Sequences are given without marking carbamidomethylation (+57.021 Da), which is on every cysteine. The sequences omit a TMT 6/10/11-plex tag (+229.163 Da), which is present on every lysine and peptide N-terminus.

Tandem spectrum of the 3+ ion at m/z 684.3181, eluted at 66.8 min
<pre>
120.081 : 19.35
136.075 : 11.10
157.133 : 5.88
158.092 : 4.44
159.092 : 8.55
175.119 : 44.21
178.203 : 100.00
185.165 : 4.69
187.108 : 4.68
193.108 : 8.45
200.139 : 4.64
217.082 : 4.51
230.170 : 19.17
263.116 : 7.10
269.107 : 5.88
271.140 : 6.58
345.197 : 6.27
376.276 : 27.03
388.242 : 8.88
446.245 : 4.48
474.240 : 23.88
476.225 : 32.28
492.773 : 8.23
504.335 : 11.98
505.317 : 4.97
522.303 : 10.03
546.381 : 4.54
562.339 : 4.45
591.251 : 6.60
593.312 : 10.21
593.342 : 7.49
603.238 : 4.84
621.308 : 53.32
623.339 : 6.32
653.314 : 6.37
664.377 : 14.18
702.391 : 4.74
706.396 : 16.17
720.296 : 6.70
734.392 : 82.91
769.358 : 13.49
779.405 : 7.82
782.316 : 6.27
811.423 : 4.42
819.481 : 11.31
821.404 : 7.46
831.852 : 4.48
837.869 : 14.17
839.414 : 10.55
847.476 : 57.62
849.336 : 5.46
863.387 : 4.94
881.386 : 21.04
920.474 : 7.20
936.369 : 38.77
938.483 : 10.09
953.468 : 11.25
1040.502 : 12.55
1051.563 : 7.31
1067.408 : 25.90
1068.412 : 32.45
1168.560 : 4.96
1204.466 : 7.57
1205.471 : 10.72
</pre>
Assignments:
mz,ion
120.081,Imm-F
158.092,y1-NH3
159.092,Imm-W
175.119,y1
217.082,internal SE
230.170,cleaved tag
269.107,internal HM
345.197,b1
446.245,a2
474.240,b2
476.225,y3
492.773,b6²⁺
591.251,y4
593.312,a3
621.308,b3
706.396,a4
720.296,y5
734.392,b4
819.481,a5
847.476,b5
849.336,y6
936.369,y7
1067.408,y8
1068.412,y8 M+1
1204.466,y9
1205.471,y9 M+1
Best hit: DEFLLHMSEEDWDR [secure]
Elemental formula: C87[13C]4H132N21[15N]O30S | Calculated mass: 2049.9305 Da | Share of listed intensity explained: 57% | Backbone bonds with an ion: 12 of 13 | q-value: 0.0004 | Organism: Mus musculus

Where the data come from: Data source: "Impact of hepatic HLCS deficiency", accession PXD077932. Derived from Mus musculus. The sample: run type: fraction series; material: liver; genotype: Hlcs floxed; time: 24 h fasted; tmt mix: eGFP-injected control and iCre-injected Hlcs liver knockout; fraction: 19. Enzymatic digestion was performed using trypsin. Acquired on Orbitrap Fusion Lumos with HCD.